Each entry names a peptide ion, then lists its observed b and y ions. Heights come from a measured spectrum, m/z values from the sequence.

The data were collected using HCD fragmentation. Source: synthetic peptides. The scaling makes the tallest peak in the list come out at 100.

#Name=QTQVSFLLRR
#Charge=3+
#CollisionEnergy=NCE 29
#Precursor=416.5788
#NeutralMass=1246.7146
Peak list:
175.119 : 25 "y1+"
230.114 : 6 "b2+"
279.198 : 6 "y4++"
331.220 : 2 "y2+"
352.732 : 10 "y5++"
396.248 : 100 "y6++"
444.304 : 3 "y3+"
445.782 : 81 "y7++"
509.811 : 65 "y8++"
537.309 : 4 "b9++"
557.388 : 1 "y4+"
560.335 : 24 "y9++"
791.489 : 4 "y6+"

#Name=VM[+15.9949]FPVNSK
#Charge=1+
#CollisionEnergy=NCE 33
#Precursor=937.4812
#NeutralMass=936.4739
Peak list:
147.113 : 4 "y1+"
234.145 : 6 "y2+"
247.111 : 32 "b2+"
348.188 : 32 "y3+"
394.180 : 15 "b3+"
447.256 : 6 "y4+"
544.309 : 100 "y5+"
590.301 : 5 "b5+"
691.377 : 37 "y6+"
838.413 : 5 "y7+"

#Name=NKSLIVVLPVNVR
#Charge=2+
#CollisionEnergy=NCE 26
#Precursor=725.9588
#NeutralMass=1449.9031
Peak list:
175.119 : 3 "y1+"
243.145 : 40 "b2+"
274.187 : 2 "y2+"
330.177 : 18 "b3+"
443.261 : 33 "b4+"
556.345 : 48 "b5+"
584.352 : 62 "y5+"
655.414 : 33 "b6+"
668.937 : 8 "y12++"
697.436 : 47 "y6+"
754.482 : 25 "b7+"
796.504 : 70 "y7+"
867.566 : 25 "b8+"
895.572 : 100 "y8+"
1008.656 : 55 "y9+"
1121.740 : 27 "y10+"
1208.772 : 52 "y11+"